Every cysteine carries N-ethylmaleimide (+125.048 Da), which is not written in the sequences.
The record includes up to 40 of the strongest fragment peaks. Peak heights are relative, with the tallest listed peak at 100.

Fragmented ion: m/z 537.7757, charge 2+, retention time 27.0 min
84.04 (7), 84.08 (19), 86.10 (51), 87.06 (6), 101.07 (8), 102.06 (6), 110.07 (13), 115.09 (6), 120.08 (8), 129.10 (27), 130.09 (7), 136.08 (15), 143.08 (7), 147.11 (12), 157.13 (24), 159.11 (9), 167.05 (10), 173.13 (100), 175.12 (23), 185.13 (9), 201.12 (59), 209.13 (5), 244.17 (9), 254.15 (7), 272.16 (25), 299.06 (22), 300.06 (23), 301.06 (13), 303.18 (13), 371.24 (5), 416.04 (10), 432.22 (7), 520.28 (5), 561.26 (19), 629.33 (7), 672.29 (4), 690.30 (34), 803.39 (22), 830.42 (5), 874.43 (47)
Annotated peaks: y1 at 175.12 | y2 at 303.18 | y3 at 432.22 | y4 at 561.26 | y5 at 690.30 | y6 at 803.39 | y7 at 874.43 | b2 at 201.12 | b3 at 272.16 | y5-H2O at 672.29 | b3-H2O at 254.15 | a2 at 173.13 | a3 at 244.17 | int(LA-CO) at 157.13 | int(LA) at 185.13 | imm E-H2O at 84.04 | imm L/I at 86.10 | imm Q at 101.07 | imm E at 102.06
Putative peptide: SLALEEEQR
Match confidence: 99%
Modifications: none; Mass error: +1.4 ppm; Protein match: Hedgehog acyltransferase-like (Hhatl, D4A9P9); Protein positions: 488-496; Protein's organism: Rattus norvegicus; Neutral mass: 1073.537 Da

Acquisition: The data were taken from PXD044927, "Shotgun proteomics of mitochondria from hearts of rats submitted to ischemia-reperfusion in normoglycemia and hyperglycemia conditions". Derived from Rattus norvegicus. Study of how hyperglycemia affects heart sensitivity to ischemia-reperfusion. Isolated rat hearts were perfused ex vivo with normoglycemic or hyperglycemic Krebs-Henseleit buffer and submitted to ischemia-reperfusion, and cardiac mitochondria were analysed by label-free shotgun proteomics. Conditions of this sample: material: cardiac mitochondria; treatment: ex vivo ischemia-reperfusion; medium: hyperglycemic Krebs-Henseleit buffer. enzyme=trypsin. MS/MS acquired on Q Exactive HF.